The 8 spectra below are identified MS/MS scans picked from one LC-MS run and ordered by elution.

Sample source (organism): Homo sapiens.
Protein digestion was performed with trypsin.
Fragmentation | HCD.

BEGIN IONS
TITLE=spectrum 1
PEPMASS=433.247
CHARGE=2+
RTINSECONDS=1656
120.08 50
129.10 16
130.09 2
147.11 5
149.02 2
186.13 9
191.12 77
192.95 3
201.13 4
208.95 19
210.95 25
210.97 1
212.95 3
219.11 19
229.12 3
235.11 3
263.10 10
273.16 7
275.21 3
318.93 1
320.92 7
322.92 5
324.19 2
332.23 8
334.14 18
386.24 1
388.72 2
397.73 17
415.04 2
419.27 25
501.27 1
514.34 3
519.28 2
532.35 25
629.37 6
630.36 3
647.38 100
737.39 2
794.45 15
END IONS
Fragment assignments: 120.08 = imm(F), 129.10 = y1-H2O, 130.09 = y1-NH3, 147.11 = y1, 186.13 = internal-GK, 191.12 = a2, 201.13 = internal-LS, 219.11 = b2, 229.12 = internal-DL, 235.11 = internal-FD-CO, 263.10 = internal-FD, 273.16 = internal-SGK, 275.21 = y2, 324.19 = y6 2+, 332.23 = y3, 334.14 = b3, 386.24 = internal-LSGK, 388.72 = y7-H2O 2+, 397.73 = y7 2+, 419.27 = y4, 514.34 = y5-H2O, 532.35 = y5, 629.37 = y6-H2O, 647.38 = y6, 794.45 = y7
Ranking:
  AFDLSGKK: confident, 99%

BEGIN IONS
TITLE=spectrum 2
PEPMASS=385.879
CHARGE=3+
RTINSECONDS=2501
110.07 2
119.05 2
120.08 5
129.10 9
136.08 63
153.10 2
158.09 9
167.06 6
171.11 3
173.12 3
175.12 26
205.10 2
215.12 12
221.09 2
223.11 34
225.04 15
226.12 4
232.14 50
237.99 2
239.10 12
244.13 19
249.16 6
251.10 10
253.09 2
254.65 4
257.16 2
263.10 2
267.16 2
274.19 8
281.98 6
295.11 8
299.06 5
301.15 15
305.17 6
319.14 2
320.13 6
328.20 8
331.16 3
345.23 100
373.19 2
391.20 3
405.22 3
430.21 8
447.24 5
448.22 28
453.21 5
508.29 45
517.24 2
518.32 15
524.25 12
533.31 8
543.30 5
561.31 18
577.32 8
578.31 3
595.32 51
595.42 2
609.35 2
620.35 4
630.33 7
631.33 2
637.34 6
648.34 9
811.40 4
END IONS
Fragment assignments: 120.08 = imm(F), 136.08 = imm(Y), 158.09 = y1-NH3, 171.11 = internal-GI, 173.12 = y3 2+, 175.12 = y1, 205.10 = internal-FG, 215.12 = y2-NH3, 223.11 = internal-SY-CO, 226.12 = b2-H2O, 232.14 = y2, 244.13 = b2, 251.10 = internal-SY, 254.65 = y4 2+, 263.10 = internal-N[Deamidated]F, 320.13 = internal-N[Deamidated]FG, 328.20 = y3-NH3, 345.23 = y3, 373.19 = b3-H2O, 391.20 = b3, 405.22 = internal-FGIS, 430.21 = b4-H2O, 448.22 = b4, 508.29 = y4, 533.31 = a5, 543.30 = b5-H2O, 561.31 = b5, 577.32 = y5-H2O, 595.32 = y5, 620.35 = a6, 630.33 = b6-H2O, 648.34 = b6
Ranking:
  KN[Deamidated]FGISYLGR: confident, 99%

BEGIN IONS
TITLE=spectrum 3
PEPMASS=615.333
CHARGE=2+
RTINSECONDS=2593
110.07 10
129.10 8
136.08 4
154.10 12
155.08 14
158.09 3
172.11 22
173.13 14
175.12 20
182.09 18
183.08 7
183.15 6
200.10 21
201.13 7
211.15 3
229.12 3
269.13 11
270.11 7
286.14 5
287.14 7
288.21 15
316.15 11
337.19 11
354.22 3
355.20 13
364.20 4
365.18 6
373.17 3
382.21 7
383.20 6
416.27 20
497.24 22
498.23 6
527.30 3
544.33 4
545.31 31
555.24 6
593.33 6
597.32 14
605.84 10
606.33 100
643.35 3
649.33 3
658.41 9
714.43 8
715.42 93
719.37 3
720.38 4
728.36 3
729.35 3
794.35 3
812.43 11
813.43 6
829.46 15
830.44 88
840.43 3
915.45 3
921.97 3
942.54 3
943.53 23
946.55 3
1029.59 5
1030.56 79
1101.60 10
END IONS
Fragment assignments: 158.09 = y1-NH3, 172.11 = a2, 173.13 = internal-SL-CO, 175.12 = y1, 182.09 = b2-H2O, 183.08 = b2-NH3, 200.10 = b2, 201.13 = internal-SL, 229.12 = internal-LD, 269.13 = b3-H2O, 270.11 = b3-NH3, 286.14 = internal-LDG, 287.14 = b3, 288.21 = y2, 316.15 = internal-SLD, 373.17 = internal-SLDG, 382.21 = b4-H2O, 383.20 = b4-NH3, 416.27 = y3, 497.24 = b5-H2O, 527.30 = y4-H2O, 545.31 = y4, 555.24 = b6-NH3, 606.33 = parent-H2O 2+, 715.42 = y6, 812.43 = y7-H2O, 830.44 = y7, 943.53 = y8, 1030.56 = y9, 1101.60 = y10
Ranking:
  QASLDGLQ[Deamidated]QLR: confident, 98%

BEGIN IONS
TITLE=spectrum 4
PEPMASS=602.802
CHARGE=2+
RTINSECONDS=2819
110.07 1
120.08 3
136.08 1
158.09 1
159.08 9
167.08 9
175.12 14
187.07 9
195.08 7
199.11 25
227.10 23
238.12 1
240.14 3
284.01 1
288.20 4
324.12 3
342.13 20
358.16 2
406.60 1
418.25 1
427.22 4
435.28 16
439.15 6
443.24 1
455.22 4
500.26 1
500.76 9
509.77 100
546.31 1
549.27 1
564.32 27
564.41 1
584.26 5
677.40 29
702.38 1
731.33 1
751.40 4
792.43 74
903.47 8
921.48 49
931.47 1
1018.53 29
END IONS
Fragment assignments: 120.08 = imm(F), 158.09 = y1-NH3, 159.08 = a2, 175.12 = y1, 187.07 = b2, 199.11 = internal-PE-CO, 227.10 = internal-PE, 288.20 = y2, 324.12 = internal-N[Deamidated]PE-H2O, 342.13 = internal-N[Deamidated]PE, 358.16 = internal-EDL, 418.25 = y3-NH3, 435.28 = y3, 455.22 = internal-PEDL, 500.76 = y8-H2O 2+, 509.77 = y8 2+, 546.31 = y4-H2O, 564.32 = y4, 584.26 = internal-PEDLE, 677.40 = y5, 731.33 = internal-PEDLEF, 792.43 = y6, 903.47 = y7-H2O, 921.48 = y7, 1018.53 = y8
Ranking:
  AN[Deamidated]PEDLEFIR: confident, 99%

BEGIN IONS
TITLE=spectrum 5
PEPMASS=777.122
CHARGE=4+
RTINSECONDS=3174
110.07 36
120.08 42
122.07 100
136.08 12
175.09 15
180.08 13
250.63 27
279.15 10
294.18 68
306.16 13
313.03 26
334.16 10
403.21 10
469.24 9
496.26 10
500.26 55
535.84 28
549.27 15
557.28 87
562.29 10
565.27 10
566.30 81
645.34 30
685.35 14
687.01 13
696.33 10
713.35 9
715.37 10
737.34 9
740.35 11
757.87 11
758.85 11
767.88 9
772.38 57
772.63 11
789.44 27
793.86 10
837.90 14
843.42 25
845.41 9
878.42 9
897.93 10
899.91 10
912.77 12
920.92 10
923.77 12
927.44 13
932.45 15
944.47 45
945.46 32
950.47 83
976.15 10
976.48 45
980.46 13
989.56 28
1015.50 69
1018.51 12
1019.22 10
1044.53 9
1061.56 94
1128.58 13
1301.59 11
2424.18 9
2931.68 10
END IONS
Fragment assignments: 110.07 = imm(H), 120.08 = imm(F), 180.08 = b1, 250.63 = y6 2+, 279.15 = y7 2+, 403.21 = y5, 500.26 = y6, 557.28 = y7, 562.29 = b4-H2O, 685.35 = y8, 772.38 = y9, 772.63 = parent-H2O 4+, 843.42 = y10, 845.41 = b8-NH3, 897.93 = y19 2+, 920.92 = b18 2+, 927.44 = y11-NH3, 932.45 = y30 3+, 944.47 = y11, 976.15 = y31 3+, 976.48 = b10, 1015.50 = y12, 1128.58 = y13
Ranking:
  [Acetyl]-HMLRPAGGGGSTFEDAVDHLATASQGPGGGGR: probable, 90%

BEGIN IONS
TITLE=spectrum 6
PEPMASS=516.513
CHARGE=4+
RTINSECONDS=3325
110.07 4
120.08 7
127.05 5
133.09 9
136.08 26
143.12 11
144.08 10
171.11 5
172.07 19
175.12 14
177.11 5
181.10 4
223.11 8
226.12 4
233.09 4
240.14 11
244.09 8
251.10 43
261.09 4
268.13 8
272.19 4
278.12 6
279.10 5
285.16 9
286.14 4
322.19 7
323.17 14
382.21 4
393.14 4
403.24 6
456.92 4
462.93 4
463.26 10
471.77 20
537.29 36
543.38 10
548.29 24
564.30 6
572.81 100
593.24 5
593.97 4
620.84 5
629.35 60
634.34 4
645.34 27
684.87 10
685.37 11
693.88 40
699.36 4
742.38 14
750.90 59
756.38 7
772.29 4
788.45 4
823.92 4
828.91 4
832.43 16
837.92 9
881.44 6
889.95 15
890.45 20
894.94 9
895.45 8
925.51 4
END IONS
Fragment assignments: 110.07 = imm(H), 120.08 = imm(F), 136.08 = imm(Y), 143.12 = internal-GL-CO, 144.08 = a2, 171.11 = internal-GL, 172.07 = b2, 175.12 = y1, 244.09 = internal-NE, 251.10 = internal-DY-CO, 268.13 = b3-NH3, 272.19 = y4 2+, 278.12 = internal-YN, 279.10 = internal-DY, 285.16 = b3, 286.14 = internal-GLD, 382.21 = y9 3+, 393.14 = internal-DYN, 403.24 = y6 2+, 463.26 = y7-NH3 2+, 471.77 = y7 2+, 537.29 = y8 2+, 543.38 = y4, 564.30 = y9-NH3 2+, 572.81 = y9 2+, 620.84 = y10-NH3 2+, 629.35 = y10 2+, 684.87 = y11-H2O 2+, 685.37 = y11-H2O 2+ M+1, 693.88 = y11 2+, 742.38 = y12-NH3 2+, 750.90 = y12 2+, 788.45 = y6-NH3, 823.92 = y13-NH3 2+, 832.43 = y13 2+, 881.44 = y14-NH3 2+, 889.95 = y14 2+, 890.45 = y14 2+ M+1, 925.51 = y7-NH3
Ranking:
  NGLDYNELAMHFDRLVR: confident, 99%

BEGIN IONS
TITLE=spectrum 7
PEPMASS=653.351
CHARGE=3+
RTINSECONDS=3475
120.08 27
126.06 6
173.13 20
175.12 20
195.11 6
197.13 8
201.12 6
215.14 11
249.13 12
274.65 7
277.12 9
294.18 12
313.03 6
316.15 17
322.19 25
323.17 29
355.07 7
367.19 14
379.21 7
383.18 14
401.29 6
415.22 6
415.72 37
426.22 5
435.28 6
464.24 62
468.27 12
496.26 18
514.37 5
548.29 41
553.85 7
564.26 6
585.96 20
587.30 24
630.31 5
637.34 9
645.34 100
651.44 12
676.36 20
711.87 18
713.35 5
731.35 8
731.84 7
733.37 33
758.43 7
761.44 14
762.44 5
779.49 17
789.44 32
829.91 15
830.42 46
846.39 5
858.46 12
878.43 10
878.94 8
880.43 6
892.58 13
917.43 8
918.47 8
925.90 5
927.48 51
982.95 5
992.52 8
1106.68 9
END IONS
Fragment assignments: 120.08 = imm(F), 175.12 = y1, 215.14 = a2, 294.18 = internal-PPV, 323.17 = internal-PPQ, 367.19 = y6 2+, 379.21 = y3, 383.18 = internal-PPMG, 415.72 = y7 2+, 464.24 = y8 2+, 496.26 = internal-PPMGL, 711.87 = y13 2+, 733.37 = y6, 830.42 = y7, 858.46 = y16 2+, 927.48 = y8
Ranking:
  [Acetyl]-SLPPVPPMGLPPPQEFGR: probable, 90%

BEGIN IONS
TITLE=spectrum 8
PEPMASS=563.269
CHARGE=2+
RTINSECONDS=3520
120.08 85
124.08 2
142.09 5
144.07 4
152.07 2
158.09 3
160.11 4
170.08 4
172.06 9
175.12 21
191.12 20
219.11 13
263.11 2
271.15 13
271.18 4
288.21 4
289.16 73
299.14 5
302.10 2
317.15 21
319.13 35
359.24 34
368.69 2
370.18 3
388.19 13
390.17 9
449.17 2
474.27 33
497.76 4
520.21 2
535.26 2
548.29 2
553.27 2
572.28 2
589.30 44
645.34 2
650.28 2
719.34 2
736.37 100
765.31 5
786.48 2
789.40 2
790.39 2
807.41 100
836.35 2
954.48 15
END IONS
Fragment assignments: 120.08 = imm(F), 144.07 = a1, 158.09 = y1-NH3, 172.06 = b1, 175.12 = y1, 191.12 = internal-FA-CO, 219.11 = internal-FA, 263.11 = internal-FD, 271.18 = y2-NH3, 288.21 = y2, 302.10 = internal-DDA, 319.13 = b2, 359.24 = y3, 368.69 = y6 2+, 390.17 = b3, 449.17 = internal-AFDD, 474.27 = y4, 572.28 = y5-NH3, 589.30 = y5, 719.34 = y6-NH3, 736.37 = y6, 789.40 = y7-H2O, 807.41 = y7, 954.48 = y8
Ranking:
  [Acetyl]-EFAFDDALR: confident, 99%